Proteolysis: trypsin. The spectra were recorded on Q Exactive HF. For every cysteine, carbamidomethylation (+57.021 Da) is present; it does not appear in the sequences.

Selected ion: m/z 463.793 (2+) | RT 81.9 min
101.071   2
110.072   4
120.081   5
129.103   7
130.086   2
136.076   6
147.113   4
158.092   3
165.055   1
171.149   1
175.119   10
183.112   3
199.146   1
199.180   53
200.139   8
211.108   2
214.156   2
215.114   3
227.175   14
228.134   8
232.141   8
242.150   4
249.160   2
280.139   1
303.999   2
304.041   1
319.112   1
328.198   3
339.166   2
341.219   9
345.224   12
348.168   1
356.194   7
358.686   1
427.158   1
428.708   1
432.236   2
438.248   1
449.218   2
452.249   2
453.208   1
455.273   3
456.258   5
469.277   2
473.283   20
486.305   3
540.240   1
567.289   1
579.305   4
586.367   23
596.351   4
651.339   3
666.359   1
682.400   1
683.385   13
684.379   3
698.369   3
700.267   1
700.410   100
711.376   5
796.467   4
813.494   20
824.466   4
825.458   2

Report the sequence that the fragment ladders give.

With m/z 463.793 and charge 2+, the precursor has a neutral mass of 925.571 Da.

The y series is read from the C-terminus and starts from water plus a proton (19.018):
y1 175.119: +156.101 = R
y2 232.141: +57.022 = G
y3 345.224: +113.083 = L/I
y4 473.283: +128.059 = Q
y5 586.367: +113.084 = L/I
y6 700.410: +114.043 = N
y7 813.494: +113.084 = L/I
Remaining mass between the last y ion and MH+: 113.08 = L/I

b series, reading in from the N-terminus, initial value a proton (1.007):
b2 227.175: +226.168 = a gap consistent with L/I + L/I
b3 341.219: +114.044 = N

The peptide matched here is LLNLQIGR; its mass is calculated as 925.571 Da. Telling L from I takes more than these masses.

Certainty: 99%
Annotated peaks: imm. Q (101.07); y1-NH3 (158.09); y1 (175.12); a2 (199.18); internal LN-CO (200.14); internal LQ-CO (214.16); y2-NH3 (215.11); b2 (227.18); internal LN (228.13); y2 (232.14); internal LQ (242.15); y3-NH3 (328.20); b3 (341.22); y3 (345.22); internal NLQ (356.19); y4-H2O (455.27); y4-NH3 (456.26); internal LNLQ (469.28); y4 (473.28); y5 (586.37); y6-NH3 (683.39); y6 (700.41); y7-NH3 (796.47); y7 (813.49)